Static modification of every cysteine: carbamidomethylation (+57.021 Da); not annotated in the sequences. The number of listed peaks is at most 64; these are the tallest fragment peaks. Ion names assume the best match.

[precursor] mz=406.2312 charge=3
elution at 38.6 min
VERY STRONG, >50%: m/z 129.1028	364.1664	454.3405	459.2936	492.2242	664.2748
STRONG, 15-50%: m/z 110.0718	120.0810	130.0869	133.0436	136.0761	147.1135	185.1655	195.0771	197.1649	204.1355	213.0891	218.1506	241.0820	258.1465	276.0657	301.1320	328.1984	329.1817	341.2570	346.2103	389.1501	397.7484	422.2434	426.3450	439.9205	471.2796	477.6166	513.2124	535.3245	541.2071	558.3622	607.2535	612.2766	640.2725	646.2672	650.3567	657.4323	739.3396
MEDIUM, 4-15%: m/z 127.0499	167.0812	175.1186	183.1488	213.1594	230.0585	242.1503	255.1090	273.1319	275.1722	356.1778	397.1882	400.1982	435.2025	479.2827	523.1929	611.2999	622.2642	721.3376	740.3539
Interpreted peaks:
454.3405  b4
664.2748  y7
129.1028  y1-H2O
364.1664  y3
492.2242  y5
147.1135  y1
133.0436  imm. C(cam)
646.2672  y7-H2O
426.3450  a4
130.0869  y1-NH3
341.2570  b3
607.2535  y6
204.1355  y2
435.2025  y4
Ranked matches: {"KLVIVGDGACGK": "confident"}
Molecular formula: C52H93N15O16S
Calculated mass: 1215.6645 Da
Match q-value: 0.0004
Measured neutral mass: 1215.672 Da

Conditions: The sample comes from Mus musculus. Pelleted small EVs lysed in 2% SDS, BCA quantified, trypsin digested overnight; nanoLC-MS/MS on Orbitrap Fusion Lumos in data-dependent mode; MaxQuant/Andromeda search against mouse SwissProt, label-free with match between runs. Sample conditions: strain: MIN6; material: small extracellular vesicles from beta cells; treatment: pro-inflammatory cytokines. The digestion used trypsin. For these measurements the instrument was Orbitrap Fusion Lumos and fragmentation was done by HCD.